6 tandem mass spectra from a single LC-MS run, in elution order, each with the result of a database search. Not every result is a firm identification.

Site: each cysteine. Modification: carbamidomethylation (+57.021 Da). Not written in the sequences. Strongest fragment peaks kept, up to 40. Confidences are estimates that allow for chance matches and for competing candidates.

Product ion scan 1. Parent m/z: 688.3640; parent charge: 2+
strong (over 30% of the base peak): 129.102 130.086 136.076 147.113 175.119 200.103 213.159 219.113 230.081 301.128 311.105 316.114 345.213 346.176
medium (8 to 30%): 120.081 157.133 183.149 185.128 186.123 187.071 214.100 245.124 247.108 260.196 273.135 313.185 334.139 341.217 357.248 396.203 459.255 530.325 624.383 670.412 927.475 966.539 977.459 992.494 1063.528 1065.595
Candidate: IAQAFDAEGKPTK
Estimated probability: 0.99
Matched peaks: immonium F 120.08, y1-H2O 129.10, y1-NH3 130.09, y1 147.11, a2 157.13, b2 185.13, b3 313.19, int. DAE 316.11, int. AFD 334.14, y3 345.21, y5 530.33, y9 992.49, y10 1063.53

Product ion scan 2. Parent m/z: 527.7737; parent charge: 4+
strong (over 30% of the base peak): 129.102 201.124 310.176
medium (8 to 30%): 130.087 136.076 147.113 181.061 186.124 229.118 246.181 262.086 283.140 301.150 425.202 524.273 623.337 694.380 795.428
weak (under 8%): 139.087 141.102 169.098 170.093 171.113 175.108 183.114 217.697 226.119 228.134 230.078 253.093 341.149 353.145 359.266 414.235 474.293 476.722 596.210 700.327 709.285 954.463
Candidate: GKDLNN[Deamidated]GVGGLKDNNHDLVK
Estimated probability: 0.75
Competing matches: GKDLN[Deamidated]NGVGGLKDNNHDLVK, probability 0.15
Matched peaks, assuming the first: y1-H2O 129.10, y1-NH3 130.09, y1 147.11, b2-NH3 169.10, b2 186.12, int. GGL 228.13, y2 246.18, b3-H2O 283.14, b3 301.15, y3 359.27, b4 414.24, y4 474.29, b7 700.33, y8 954.46

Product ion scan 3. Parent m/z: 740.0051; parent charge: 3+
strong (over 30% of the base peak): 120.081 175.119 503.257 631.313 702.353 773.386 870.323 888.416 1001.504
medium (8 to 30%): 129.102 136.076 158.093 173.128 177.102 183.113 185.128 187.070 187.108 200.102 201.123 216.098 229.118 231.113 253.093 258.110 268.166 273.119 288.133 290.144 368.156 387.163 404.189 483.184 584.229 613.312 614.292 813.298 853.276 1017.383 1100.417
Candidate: TEHDTNN[Deamidated]GFTVLDAAQVNDR
Estimated probability: 0.85
Competing matches: TEHDTN[Deamidated]NGFTVLDAAQVNDR, probability 0.10
Matched peaks, assuming the first: immonium F 120.08, y1-NH3 158.09, int. TV-CO 173.13, y1 175.12, int. TV-H2O 183.11, int. DA 187.07, int. AQ 200.10, int. TV 201.12, int. TN 216.10, int. LD 229.12, int. HD 253.09, int. DAA 258.11, y2-NH3 273.12, y2 290.14, b3 368.16, y3-NH3 387.16, y3 404.19, b4 483.18, y4 503.26, b5 584.23, y5-H2O 613.31, y5-NH3 614.29, y5 631.31, y6 702.35, y7 773.39, b7 813.30, b8 870.32, y8 888.42, y9 1001.50, b9 1017.38, b10-H2O 1100.42

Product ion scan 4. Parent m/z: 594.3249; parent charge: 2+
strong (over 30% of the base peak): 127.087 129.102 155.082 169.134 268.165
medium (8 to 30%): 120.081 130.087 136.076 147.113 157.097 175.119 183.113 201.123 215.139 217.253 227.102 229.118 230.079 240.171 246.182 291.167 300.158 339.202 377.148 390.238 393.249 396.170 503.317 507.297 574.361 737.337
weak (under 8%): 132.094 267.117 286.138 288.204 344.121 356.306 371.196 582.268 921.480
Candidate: [Delta:H(2)C(2)]-AGIALNDNFVK
Estimated probability: 0.90
Matched peaks: immonium F 120.08, a2 127.09, y1-H2O 129.10, y1-NH3 130.09, y1 147.11, b2 155.08, int. ND 230.08, a3 240.17, y2 246.18, b3 268.17, b4 339.20, int. NDN 344.12, int. DNF 377.15, y3 393.25, y4 507.30

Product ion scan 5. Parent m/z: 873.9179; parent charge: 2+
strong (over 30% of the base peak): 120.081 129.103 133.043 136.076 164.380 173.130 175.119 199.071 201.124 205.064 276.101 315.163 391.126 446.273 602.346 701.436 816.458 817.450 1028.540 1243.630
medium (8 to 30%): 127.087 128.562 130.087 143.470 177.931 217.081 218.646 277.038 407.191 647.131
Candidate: DLM[Oxidation]GATNPDN[Deamidated]ALAGTLR
Estimated probability: 0.90
Matched peaks: y1 175.12, a2 201.12, int. M[Oxidation]GA 276.10, y4 446.27, y7 701.44, y8 816.46, y10 1028.54, y12 1243.63

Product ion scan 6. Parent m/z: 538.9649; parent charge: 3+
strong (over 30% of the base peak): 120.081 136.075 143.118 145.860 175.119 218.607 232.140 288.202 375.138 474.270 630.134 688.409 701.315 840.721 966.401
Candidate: KGNTGENLLTLLEGR
Estimated probability: 0.90
Matched peaks: y1 175.12, y2 232.14, y4 474.27, y6 688.41, b7 701.32

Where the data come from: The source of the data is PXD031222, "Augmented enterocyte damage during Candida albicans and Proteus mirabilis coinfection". The study covers Candida albicans and Proteus mirabilis HI4320. The sample: strain: HI4320; medium: KBM cell culture medium; treatment: none (unconditioned medium); time: 5 h. Peptides were produced with trypsin as the protease. Mass spectrometer: Q Exactive HF.